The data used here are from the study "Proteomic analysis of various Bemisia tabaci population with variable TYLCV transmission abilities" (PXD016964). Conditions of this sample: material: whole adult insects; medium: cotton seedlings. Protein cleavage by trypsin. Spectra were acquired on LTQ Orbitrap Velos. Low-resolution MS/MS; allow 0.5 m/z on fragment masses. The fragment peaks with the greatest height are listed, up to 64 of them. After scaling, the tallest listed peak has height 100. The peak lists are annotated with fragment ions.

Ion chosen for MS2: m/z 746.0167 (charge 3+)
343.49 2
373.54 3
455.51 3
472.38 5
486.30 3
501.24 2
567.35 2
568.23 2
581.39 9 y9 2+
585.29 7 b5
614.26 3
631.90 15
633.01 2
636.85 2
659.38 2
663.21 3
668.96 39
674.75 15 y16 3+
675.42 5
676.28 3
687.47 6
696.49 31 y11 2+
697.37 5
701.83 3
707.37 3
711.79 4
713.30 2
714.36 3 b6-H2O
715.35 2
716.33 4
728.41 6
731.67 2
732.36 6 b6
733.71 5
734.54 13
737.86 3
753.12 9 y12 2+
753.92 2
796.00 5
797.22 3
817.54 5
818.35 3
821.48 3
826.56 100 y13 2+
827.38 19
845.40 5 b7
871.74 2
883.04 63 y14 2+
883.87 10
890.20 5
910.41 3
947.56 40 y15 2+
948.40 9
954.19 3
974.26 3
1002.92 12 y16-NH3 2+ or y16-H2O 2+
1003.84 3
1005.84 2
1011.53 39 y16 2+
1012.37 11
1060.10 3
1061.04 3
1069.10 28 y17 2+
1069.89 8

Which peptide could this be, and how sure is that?
1) VDQELFLETGEQEEERER: secure